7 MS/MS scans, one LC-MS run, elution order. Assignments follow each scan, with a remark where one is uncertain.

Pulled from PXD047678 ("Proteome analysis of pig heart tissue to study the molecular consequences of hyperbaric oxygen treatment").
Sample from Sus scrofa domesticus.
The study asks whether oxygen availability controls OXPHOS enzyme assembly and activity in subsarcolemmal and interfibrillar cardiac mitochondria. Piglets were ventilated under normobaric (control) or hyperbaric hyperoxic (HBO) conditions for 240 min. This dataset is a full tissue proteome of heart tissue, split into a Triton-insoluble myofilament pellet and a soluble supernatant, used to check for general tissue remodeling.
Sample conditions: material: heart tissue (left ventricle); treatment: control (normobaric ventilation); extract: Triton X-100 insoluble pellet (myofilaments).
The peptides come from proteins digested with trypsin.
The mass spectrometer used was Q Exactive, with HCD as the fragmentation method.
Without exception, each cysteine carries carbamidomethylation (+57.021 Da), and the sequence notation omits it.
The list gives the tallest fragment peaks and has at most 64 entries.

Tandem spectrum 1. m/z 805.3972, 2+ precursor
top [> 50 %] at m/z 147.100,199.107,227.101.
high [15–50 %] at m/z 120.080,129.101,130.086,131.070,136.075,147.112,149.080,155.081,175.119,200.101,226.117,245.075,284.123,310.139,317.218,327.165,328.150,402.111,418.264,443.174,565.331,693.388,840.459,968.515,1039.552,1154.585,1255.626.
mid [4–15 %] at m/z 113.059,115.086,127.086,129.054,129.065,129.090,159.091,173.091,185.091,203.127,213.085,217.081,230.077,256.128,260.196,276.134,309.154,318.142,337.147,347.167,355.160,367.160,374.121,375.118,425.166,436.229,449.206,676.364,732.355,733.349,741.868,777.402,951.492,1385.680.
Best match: AGPETDAQFQFTGIK
Reliability: 99%
Other candidates: -
Peak identities:
- imm F, 120.080
- b2, 129.065
- y1-H2O, 129.101
- y1-NH3, 130.086
- y1, 147.112
- b3, 226.117
- y2, 260.196
- GPE internal, 284.123
- PET-H2O internal, 310.139
- y3, 317.218
- a4, 327.165
- PET internal, 328.150
- b4-H2O, 337.147
- AQF internal, 347.167
- b4, 355.160
- y4, 418.264
- PETD internal, 443.174
- y5, 565.331
- y6-NH3, 676.364
- y6, 693.388
- y13-H2O²⁺, 732.355
- y7, 840.459
- y8-NH3, 951.492
- y8, 968.515
- y9, 1039.552
- y10, 1154.585
- y11, 1255.626

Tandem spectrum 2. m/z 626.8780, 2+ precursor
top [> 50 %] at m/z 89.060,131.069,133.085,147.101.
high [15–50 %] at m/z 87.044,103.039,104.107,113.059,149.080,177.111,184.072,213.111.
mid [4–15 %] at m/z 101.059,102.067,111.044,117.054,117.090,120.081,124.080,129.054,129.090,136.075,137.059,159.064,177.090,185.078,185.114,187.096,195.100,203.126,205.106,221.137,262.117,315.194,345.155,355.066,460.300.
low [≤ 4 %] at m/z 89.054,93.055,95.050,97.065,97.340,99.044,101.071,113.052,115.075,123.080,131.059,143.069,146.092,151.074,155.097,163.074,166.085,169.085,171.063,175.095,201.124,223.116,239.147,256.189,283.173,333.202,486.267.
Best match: none found

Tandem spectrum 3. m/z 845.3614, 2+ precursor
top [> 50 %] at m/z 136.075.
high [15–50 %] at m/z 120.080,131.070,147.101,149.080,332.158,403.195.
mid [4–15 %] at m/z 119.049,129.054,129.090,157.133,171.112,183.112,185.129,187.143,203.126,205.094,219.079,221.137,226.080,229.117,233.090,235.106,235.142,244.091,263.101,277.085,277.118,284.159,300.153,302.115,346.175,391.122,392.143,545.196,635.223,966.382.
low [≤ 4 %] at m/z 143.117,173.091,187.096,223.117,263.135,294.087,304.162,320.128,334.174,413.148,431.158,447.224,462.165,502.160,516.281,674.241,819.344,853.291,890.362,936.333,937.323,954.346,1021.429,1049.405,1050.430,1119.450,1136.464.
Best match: not identified

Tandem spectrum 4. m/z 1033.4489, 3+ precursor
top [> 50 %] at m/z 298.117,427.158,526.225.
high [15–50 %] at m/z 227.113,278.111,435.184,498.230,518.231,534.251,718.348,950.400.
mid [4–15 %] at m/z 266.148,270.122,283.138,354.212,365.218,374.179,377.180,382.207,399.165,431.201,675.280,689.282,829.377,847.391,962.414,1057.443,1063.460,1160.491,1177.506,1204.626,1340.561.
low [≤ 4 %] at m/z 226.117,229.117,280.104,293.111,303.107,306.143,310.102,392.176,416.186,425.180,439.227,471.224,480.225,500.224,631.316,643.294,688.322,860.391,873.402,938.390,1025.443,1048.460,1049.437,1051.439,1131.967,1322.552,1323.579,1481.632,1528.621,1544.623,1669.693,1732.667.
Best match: unidentified

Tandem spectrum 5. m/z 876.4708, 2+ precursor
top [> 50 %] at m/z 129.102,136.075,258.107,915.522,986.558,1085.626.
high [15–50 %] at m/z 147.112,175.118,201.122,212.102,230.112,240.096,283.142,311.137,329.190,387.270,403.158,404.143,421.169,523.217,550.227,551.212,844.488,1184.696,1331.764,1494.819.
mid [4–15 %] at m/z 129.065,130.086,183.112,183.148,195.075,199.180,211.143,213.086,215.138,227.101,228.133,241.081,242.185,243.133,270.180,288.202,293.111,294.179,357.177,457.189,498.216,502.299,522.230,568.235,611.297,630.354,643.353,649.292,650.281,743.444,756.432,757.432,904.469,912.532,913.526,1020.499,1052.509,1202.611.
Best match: QEYFVVAATLQDVIR
Reliability: 99%
Other candidates: -
Peak identities:
- imm Y, 136.075
- y1, 175.118
- TL internal, 215.138
- a2, 230.112
- b2-H2O, 240.096
- b2-NH3, 241.081
- b2, 258.107
- VVA internal, 270.180
- YF-CO internal, 283.142
- y2, 288.202
- EY internal, 293.111
- YF internal, 311.137
- LQD internal, 357.177
- y3, 387.270
- b3-H2O, 403.158
- b3-NH3, 404.143
- b3, 421.169
- y4, 502.299
- b4-H2O, 550.227
- b4-NH3, 551.212
- b4, 568.235
- y5, 630.354
- b5-H2O, 649.292
- b5-NH3, 650.281
- y6, 743.444
- y7, 844.488
- y8, 915.522
- y9, 986.558
- y10, 1085.626
- y11, 1184.696
- y12, 1331.764
- y13, 1494.819

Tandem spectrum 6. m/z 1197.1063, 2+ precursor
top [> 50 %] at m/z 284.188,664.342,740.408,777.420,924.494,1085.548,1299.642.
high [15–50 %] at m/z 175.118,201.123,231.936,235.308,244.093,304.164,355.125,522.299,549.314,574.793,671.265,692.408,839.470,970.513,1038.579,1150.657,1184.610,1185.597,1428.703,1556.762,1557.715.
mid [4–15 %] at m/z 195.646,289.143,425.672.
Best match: no reliable match

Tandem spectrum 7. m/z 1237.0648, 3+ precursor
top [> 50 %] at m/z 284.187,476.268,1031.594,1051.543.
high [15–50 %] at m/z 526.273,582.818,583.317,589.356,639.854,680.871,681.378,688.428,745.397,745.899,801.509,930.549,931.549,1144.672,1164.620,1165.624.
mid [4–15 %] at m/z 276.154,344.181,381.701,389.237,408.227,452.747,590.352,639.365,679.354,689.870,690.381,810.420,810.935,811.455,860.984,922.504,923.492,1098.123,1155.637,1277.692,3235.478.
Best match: unassigned